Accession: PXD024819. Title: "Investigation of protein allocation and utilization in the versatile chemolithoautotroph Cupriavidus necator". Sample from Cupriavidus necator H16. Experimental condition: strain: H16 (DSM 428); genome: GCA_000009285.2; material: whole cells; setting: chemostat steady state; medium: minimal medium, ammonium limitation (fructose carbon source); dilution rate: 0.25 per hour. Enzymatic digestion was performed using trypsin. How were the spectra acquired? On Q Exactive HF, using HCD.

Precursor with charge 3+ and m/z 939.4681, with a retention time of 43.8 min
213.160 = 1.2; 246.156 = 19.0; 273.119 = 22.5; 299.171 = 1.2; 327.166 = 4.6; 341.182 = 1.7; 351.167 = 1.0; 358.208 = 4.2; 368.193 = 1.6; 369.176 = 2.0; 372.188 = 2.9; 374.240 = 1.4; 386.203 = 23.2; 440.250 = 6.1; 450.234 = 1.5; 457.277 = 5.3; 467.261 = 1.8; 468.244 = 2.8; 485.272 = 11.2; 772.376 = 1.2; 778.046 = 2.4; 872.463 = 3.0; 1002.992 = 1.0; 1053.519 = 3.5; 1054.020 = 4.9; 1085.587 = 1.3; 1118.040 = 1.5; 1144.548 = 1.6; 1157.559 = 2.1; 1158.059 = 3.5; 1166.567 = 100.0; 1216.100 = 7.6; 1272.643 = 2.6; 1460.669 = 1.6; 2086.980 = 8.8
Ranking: {"SGQLVPETQTTVTMEEGRPPFVADAR": "90%"}
Calculated monoisotopic mass: 2815.3811 Da | Precursor mass error: +0.5 ppm | Share of listed intensity explained: 87% | Source protein: M20/M25/M40 family metallo-hydrolase (H16_B1105, Q0K278) | Neutral mass: 2815.382 Da | Stretches of unproven order: S1-Q3, Q9-E16, G17-R18, P19-D24, A25-R26
Peak annotations: y2 at 246.156 | y8 at 872.463 | y10 at 1085.587 | y18++ at 1002.992 | y19++ at 1053.519 | y20++ at 1118.040 | y21++ at 1166.567 | y22++ at 1216.100 | y23++ at 1272.643 | b3 at 273.119 | b4 at 386.203 | b5 at 485.272 | y21-H2O++ at 1157.559 | y21-NH3++ at 1158.059 | b4-H2O at 368.193 | b4-NH3 at 369.176 | b5-H2O at 467.261 | b5-NH3 at 468.244 | a4 at 358.208 | a5 at 457.277 | int LV at 213.160 | int GQL at 299.171 | y19++ 13C at 1054.020